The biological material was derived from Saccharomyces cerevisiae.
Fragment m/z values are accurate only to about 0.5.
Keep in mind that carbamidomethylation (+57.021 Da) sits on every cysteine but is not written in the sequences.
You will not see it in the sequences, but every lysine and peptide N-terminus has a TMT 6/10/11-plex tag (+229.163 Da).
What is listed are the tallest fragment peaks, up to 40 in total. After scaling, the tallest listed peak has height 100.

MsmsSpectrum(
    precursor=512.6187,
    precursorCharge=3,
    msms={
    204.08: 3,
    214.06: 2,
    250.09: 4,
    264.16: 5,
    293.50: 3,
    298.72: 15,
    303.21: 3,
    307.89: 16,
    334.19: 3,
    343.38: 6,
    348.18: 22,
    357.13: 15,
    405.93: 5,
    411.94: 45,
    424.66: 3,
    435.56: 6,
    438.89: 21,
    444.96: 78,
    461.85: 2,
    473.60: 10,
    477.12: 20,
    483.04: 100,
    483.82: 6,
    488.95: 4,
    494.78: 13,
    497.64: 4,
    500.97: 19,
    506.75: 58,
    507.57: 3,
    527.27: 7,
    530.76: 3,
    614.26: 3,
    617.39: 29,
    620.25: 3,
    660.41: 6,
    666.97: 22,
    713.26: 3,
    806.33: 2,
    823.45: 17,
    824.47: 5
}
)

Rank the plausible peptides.
  CHSVYKVNA	very strong, 99%

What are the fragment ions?
mz,ion
483.04,b8+++
444.96,b7+++
506.75,prec-H2O+++
411.94,b6+++ or y5++
617.39,b6++
348.18,b4-H2O++
666.97,b7++
438.89,b5++
823.45,y5+
307.89,b3++
357.13,b4++
527.27,b2+
660.41,y4+
824.47,y5+ iso1
264.16,b2++
713.26,b4+
303.21,y3+
614.26,b3+
204.08,y2+
461.85,y6++

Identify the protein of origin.
Ubiquitin-ribosomal protein eS31 fusion protein (RPS31, P05759), residues 144 to 152.

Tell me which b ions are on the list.
b2, b3, b4, b5, b6, b7 and b8.

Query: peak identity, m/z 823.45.
The ion y5+ accounts for m/z 823.45: the last 5 residues (YKVNA), charge 1+.